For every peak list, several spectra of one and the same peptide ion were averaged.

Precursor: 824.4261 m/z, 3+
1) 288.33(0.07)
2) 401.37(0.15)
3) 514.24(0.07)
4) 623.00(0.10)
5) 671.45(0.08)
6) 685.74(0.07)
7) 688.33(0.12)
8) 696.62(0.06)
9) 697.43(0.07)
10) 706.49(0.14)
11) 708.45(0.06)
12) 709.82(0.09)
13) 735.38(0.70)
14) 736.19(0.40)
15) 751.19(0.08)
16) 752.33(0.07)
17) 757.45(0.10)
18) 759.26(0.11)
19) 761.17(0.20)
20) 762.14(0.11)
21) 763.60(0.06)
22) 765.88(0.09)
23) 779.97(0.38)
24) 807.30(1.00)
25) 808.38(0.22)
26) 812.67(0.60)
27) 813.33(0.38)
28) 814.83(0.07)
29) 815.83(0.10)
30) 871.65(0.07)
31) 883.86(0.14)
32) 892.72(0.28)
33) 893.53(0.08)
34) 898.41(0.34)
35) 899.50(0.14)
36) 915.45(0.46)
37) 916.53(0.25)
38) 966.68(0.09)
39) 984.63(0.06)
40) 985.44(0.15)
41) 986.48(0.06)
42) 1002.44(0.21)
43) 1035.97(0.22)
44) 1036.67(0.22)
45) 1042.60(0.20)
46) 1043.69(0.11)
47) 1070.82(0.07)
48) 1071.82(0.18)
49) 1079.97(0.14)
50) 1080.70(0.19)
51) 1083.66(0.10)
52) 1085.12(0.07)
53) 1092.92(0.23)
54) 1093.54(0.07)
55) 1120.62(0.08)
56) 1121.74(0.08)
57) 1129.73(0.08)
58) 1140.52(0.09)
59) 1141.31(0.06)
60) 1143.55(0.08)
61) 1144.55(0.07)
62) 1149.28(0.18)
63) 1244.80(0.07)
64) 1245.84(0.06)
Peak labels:
ion	m/z
y2	288.33
y3	401.37
y4	514.24
y6	757.45
y7	871.65
y8	985.44
y9	1042.60
y10	1143.55
y11	1244.80
y11++	623.00
y13++	735.38
y16++	892.72
y19++	1079.97
y20++	1129.73
b6	688.33
b8	915.45
b9	1002.44
b19++	1035.97
b20++	1092.92
b21++	1149.28
y20-H2O++	1120.62
b8-NH3	898.41
b13-H2O++	706.49
b20-H2O++	1083.66
b8-NH3 13C	899.50
b8 13C	916.53
y8 13C	986.48
y9 13C	1043.69
y10 13C	1144.55
y11 13C	1245.84
Proposed sequence: NVVNNFNLSPQTTGNNENLLLR [0.99]
PTMs: none
Explained intensity: 47%
Cleavages seen: 15 of 21

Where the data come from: The material is from Plasmodium falciparum. The experiment used CID for fragmentation. The fragment scans are low resolution (about ±0.5 m/z).